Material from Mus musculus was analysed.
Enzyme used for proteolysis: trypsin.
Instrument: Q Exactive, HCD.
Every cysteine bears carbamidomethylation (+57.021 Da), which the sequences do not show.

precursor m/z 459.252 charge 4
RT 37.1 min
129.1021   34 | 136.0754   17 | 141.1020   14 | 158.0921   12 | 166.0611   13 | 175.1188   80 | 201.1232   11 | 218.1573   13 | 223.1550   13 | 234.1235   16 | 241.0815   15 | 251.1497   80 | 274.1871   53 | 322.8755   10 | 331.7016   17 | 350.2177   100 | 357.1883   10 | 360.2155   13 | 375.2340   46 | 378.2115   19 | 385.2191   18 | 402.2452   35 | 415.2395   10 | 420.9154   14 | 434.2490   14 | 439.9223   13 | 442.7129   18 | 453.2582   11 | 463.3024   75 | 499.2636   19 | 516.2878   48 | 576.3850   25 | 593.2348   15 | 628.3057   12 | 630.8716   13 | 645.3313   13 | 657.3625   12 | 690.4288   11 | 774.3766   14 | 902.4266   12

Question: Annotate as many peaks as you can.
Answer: 175.1188 -> y1 +R, 274.1871 -> y2 +V, 402.2452 -> y3 +Q, 516.2878 -> y4 +N, 645.3313 -> y5 +E, 774.3766 -> y6 +E, 902.4266 -> y7 +Q, 251.1497 -> b2 +LH, 350.2177 -> b3 +V, 463.3024 -> b4 +L, 576.3850 -> b5 +L, 690.4288 -> b6 +N, 158.0921 -> y1-NH3, 385.2191 -> y3-NH3, 499.2636 -> y4-NH3, 628.3057 -> y5-NH3, 442.7129 -> y7-H2O 2+, 223.1550 -> a2, 357.1883 -> internal-NK[GG]

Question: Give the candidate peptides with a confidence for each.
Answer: {"LHVLLNK[GG]QEENQVR": "99%"}

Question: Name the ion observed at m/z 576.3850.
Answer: The peak at m/z 576.3850 is assigned to b5, which represents the first 5 residues (LHVLL), charge 1+.

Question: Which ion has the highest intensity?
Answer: m/z 350.2177 is identified as b3, representing the first 3 residues (LHV), charge 1+.

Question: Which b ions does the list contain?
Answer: b2, b3, b4, b5 and b6.

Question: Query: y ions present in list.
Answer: y1, y2, y3, y4, y5, y6 and y7.